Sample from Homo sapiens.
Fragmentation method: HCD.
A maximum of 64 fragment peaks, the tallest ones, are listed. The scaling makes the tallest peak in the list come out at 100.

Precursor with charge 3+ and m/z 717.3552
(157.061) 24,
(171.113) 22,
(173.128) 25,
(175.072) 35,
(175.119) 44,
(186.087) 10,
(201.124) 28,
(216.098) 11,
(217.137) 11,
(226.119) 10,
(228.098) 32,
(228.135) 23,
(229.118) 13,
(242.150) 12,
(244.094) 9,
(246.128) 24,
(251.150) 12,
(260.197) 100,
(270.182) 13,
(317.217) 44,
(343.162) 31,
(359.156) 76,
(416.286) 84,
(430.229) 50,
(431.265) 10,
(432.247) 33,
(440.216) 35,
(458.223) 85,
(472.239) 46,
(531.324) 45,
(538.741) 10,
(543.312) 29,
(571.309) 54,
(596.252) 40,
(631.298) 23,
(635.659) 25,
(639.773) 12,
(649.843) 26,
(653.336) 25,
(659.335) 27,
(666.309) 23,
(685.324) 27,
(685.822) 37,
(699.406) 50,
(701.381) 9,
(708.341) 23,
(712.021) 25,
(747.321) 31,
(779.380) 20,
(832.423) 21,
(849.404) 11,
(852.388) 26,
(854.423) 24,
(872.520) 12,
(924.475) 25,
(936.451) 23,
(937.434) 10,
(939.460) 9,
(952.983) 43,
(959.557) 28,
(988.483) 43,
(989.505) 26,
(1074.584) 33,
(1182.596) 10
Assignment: SSAGPSHLDSHDSSQLLNGLK
Confidence in the match: very strong
Mods: none
Precursor error: +1.8 ppm
Explained intensity: 36%
Protein match: Diacylglycerol lipase-beta (DAGLB, Q8NCG7)
Measured neutral mass: 2149.044 Da
Residues the ladder does not order: P5-S6, H7-D9, S10-H11, S14-Q15, L20-K21
Interpreted peaks: {"b2-H2O": 157.06, "b2": 175.07, "int SAG": 216.10, "int AGP": 226.12, "b3-H2O": 228.10, "y2": 260.20, "y3": 317.22, "y4": 431.27, "b11²⁺": 538.74, "b12²⁺": 596.25, "y18³⁺": 635.66, "b13²⁺": 639.77, "y12²⁺": 649.84, "y19³⁺": 659.34, "b15²⁺": 747.32, "y15²⁺": 832.42, "b9": 852.39, "y8": 872.52, "y17²⁺": 924.48, "b19-NH3²⁺": 937.43, "y18²⁺": 952.98, "y9": 959.56, "y19²⁺": 988.48, "y10": 1074.58}